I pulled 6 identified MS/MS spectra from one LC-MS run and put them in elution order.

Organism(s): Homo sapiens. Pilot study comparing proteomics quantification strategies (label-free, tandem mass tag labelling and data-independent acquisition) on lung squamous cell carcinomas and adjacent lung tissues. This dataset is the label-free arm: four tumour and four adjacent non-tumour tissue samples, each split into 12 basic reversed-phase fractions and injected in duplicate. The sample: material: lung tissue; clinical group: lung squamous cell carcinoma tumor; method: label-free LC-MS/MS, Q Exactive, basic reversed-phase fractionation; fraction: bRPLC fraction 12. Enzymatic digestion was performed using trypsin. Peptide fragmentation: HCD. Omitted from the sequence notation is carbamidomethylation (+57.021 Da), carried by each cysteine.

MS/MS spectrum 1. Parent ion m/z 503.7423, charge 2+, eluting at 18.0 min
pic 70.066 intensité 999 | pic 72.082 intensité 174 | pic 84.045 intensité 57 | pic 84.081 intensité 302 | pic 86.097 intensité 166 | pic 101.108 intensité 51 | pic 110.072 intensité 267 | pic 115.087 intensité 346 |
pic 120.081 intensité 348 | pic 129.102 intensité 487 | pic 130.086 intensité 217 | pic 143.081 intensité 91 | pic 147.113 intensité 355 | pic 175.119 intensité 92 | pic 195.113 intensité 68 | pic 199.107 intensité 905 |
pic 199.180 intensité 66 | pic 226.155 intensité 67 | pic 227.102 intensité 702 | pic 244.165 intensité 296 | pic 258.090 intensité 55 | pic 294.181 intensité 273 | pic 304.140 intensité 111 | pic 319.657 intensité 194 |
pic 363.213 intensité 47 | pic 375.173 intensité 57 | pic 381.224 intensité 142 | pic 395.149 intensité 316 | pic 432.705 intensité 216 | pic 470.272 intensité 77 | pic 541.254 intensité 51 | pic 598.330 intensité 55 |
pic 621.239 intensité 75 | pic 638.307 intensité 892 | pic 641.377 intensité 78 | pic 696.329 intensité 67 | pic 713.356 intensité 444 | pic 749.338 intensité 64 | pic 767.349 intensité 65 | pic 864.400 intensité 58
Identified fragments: 147.113 y1; 244.165 y2; 381.224 y3; 541.254 y4; 638.307 y5; 319.657 y5²⁺; 767.349 y6; 864.400 y7; 432.705 y7²⁺; 143.081 b1; 129.102 y1-H2O; 130.086 y1-NH3; 226.155 y2-H2O; 363.213 y3-H2O; 749.338 y6-H2O; 375.173 y6-H2O²⁺; 115.087 a1; 199.107 int. PE-CO; 227.102 int. PE; 258.090 int. PC; 395.149 int. PCH; 621.239 int. PEPCH; 70.066 immonium P; 72.082 immonium V; 84.045 immonium E-H2O; 84.081 immonium K-NH3; 101.108 immonium K; 110.072 immonium H
Proposed peptide: (+43.01)-VPEPCHPK
ID confidence: confident, 99%
Lower-ranked matches: none
Precursor neutral mass: 1005.470 Da

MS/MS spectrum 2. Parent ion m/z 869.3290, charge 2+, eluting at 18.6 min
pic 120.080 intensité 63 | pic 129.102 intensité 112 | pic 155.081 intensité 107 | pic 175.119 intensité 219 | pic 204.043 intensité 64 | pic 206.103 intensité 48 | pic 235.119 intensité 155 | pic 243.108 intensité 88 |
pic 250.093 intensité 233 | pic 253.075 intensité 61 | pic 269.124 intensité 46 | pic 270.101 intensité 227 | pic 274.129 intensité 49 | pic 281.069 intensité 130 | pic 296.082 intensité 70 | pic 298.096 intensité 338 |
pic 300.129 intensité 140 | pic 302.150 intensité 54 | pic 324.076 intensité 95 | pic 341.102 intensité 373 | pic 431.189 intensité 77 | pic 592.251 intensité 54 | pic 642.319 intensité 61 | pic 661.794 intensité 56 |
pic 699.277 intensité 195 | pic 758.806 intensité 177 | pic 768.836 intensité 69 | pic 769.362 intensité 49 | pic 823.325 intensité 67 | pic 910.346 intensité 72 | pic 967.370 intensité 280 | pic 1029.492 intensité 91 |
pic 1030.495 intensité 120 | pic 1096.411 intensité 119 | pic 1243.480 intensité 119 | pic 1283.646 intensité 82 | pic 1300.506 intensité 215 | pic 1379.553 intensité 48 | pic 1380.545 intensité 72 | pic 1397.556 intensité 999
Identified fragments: 175.119 y1; 592.251 y4; 823.325 y6; 910.346 y7; 967.370 y8; 1096.411 y9; 1243.480 y10; 1300.506 y11; 1397.556 y12; 699.277 y12²⁺; 204.043 b1; 341.102 b2; 1379.553 y12-H2O; 758.806 y13-H2O²⁺; 155.081 int. PG; 235.119 int. HP; 302.150 int. PGF; 431.189 int. PGFE; 120.080 immonium F; 1380.545 y12-H2O+i
Proposed peptide: (+43.01)-CHPGFEGSACQCER
ID confidence: confident, 99%
Lower-ranked matches: none
Organism: Homo sapiens
Precursor neutral mass: 1736.643 Da

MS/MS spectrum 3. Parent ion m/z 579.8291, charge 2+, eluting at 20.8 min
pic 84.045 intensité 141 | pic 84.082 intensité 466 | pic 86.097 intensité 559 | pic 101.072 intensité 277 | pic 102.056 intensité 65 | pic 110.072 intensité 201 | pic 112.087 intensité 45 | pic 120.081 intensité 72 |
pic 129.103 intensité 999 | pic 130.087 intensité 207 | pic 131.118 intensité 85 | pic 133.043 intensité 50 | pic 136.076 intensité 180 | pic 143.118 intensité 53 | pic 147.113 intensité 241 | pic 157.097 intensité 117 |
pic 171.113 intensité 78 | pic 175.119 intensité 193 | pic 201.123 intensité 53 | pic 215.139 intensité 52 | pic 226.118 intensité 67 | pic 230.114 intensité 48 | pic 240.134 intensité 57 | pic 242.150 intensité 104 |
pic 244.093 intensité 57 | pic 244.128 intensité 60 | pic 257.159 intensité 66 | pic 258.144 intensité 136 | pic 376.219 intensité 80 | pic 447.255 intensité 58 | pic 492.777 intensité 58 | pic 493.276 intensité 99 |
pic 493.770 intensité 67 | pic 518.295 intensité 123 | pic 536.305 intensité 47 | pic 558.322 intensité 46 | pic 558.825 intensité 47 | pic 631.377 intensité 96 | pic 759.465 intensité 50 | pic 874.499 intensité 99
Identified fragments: 147.113 y1; 376.219 y3; 447.255 y4; 518.295 y5; 631.377 y6; 759.465 y7; 874.499 y8; 157.097 b1; 130.087 y1-NH3; 258.144 y2-NH3; 492.777 y9-H2O²⁺; 129.103 a1; 257.159 a2; 230.114 int. TQ; 244.093 int. QD; 244.128 int. DK; 84.045 immonium Q-NH3; 84.082 immonium K-NH3; 86.097 immonium L/I; 101.072 immonium Q
Proposed peptide: (+43.01)-LQDKLAATQK
ID confidence: confident, 99%
Lower-ranked matches: none
Organism: Homo sapiens
Precursor neutral mass: 1157.644 Da

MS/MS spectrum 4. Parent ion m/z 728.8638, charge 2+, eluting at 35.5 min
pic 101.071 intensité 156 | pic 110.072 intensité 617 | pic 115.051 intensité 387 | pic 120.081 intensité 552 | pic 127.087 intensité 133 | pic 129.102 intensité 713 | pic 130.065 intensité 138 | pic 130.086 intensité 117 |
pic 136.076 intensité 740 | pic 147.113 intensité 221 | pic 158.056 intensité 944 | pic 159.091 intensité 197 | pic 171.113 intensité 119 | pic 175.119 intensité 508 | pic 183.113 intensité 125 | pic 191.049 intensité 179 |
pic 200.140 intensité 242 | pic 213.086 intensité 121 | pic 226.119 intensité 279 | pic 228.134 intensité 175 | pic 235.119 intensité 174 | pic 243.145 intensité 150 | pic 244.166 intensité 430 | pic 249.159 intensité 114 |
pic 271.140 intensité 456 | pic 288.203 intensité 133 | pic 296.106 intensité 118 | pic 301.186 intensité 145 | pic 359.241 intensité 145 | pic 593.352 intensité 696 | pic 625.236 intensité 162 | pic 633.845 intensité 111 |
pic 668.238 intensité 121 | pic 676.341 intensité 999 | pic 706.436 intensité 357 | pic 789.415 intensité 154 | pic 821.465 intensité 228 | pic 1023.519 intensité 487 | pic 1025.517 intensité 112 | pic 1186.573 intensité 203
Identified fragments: 175.119 y1; 288.203 y2; 359.241 y3; 593.352 y5; 706.436 y6; 821.465 y7; 1023.519 y9; 158.056 b1; 271.140 b2; 243.145 a2; 235.119 int. PH; 110.072 immonium H; 136.076 immonium Y
Proposed peptide: (+43.01)-NLYSDDIPHALR
ID confidence: confident, 99%
Lower-ranked matches: none
Organism: Homo sapiens
Precursor neutral mass: 1455.713 Da

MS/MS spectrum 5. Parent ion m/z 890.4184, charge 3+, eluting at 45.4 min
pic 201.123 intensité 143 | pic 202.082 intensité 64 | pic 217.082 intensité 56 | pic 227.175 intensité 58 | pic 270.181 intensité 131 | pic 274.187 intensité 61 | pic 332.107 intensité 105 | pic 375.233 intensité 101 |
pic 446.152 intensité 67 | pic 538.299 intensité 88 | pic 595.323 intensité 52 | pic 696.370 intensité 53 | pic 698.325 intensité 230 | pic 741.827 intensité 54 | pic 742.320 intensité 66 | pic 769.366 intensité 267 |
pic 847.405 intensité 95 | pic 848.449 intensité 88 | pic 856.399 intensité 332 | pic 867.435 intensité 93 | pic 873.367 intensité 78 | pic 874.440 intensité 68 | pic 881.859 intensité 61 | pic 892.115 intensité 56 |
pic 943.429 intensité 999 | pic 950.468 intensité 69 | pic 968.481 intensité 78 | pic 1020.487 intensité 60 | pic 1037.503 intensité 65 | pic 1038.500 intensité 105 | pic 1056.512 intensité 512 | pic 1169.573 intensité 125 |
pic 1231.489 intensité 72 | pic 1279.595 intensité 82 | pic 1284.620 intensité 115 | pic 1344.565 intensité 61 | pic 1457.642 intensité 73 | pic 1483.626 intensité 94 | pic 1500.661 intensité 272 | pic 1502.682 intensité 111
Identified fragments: 274.187 y2; 375.233 y3; 538.299 y4; 698.325 y5; 769.366 y6; 856.399 y7; 943.429 y8; 1056.512 y9; 1284.620 y11; 270.181 b2; 595.323 b5; 696.370 b6; 867.435 b8; 968.481 b9; 1169.573 b11; 1500.661 b14; 950.468 b9-H2O; 1037.503 b10-H2O; 1038.500 b10-NH3; 1483.626 b14-NH3; 741.827 b14-H2O²⁺; 742.320 b14-NH3²⁺; 201.123 int. LS; 202.082 int. SN; 217.082 int. SE; 227.175 int. IL; 332.107 int. SED; 446.152 int. NSED
Proposed peptide: (+43.01)-LLTSHTGNTSNSEDILSSACYTVR
ID confidence: confident, 99%
Lower-ranked matches: none
Organism: Homo sapiens
Precursor neutral mass: 2668.233 Da

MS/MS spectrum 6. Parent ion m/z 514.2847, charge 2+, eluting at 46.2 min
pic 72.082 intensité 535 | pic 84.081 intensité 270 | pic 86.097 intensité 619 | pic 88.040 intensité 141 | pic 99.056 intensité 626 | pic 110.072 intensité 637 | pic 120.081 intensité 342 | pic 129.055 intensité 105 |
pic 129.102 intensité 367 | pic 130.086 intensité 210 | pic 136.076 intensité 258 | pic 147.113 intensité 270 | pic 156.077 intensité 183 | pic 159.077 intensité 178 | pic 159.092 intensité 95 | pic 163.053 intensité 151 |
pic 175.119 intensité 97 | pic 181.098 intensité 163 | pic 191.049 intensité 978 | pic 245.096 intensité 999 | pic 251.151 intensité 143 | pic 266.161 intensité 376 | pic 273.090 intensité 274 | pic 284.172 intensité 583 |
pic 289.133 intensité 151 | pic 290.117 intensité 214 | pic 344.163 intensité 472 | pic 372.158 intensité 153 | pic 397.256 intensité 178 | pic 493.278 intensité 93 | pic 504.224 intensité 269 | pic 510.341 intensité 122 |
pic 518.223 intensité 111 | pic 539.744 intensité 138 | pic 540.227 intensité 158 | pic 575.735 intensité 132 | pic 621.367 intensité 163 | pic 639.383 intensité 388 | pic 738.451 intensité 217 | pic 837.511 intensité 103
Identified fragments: 147.113 y1; 284.172 y2; 397.256 y3; 510.341 y4; 639.383 y5; 738.451 y6; 191.049 b1; 290.117 b2; 129.102 y1-H2O; 130.086 y1-NH3; 266.161 y2-H2O; 621.367 y5-H2O; 163.053 a1; 251.151 int. LH; 493.278 int. ELLH; 72.082 immonium V; 84.081 immonium K-NH3; 86.097 immonium L/I; 110.072 immonium H
Proposed peptide: (+43.01)-M(+15.99)VVELLHK
ID confidence: confident, 99%
Lower-ranked matches: none
Organism: Homo sapiens
Precursor neutral mass: 1026.555 Da